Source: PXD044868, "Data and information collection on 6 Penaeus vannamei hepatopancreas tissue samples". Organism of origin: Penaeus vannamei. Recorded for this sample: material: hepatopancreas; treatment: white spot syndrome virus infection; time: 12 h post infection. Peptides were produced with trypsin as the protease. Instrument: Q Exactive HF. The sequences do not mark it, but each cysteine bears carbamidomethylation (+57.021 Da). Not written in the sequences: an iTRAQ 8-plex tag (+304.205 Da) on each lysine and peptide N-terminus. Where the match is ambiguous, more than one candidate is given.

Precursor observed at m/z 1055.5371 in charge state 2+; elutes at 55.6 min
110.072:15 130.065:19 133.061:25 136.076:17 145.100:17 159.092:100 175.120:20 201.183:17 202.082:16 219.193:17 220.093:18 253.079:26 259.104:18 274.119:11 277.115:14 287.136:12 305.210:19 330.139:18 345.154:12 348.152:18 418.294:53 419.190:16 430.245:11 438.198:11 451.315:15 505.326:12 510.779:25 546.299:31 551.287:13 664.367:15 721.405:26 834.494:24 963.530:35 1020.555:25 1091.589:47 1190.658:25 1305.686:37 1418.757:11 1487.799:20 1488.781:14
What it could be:
1) ISSELEGAVDLSWAAGSN (firm, 99%)
PTMs: only the fixed ones | Error: +3.0 ppm | Intensity explained: 65% | Bond coverage: 14 of 17 | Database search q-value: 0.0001 | Peptide ends: one end was not made by the enzyme | Stretches of unproven order: S3-E4, L11-W13
Labelled peaks:
* 133.061 = y1+
* 159.092 = imm(W)
* 202.082 = y2-H2O+
* 220.093 = y2+
* 259.104 = y3-H2O+
* 274.119 = internal SW
* 277.115 = y3+
* 287.136 = internal AAGS
* 330.139 = y4-H2O+
* 345.154 = internal SWA
* 348.152 = y4+
* 418.294 = b1+
* 419.190 = y5+
* 505.326 = b2+
* 721.405 = b4+
* 834.494 = b5+
* 963.530 = b6+
* 1020.555 = b7+
* 1091.589 = b8+
* 1190.658 = b9+
* 1305.686 = b10+
* 1487.799 = b12-H2O+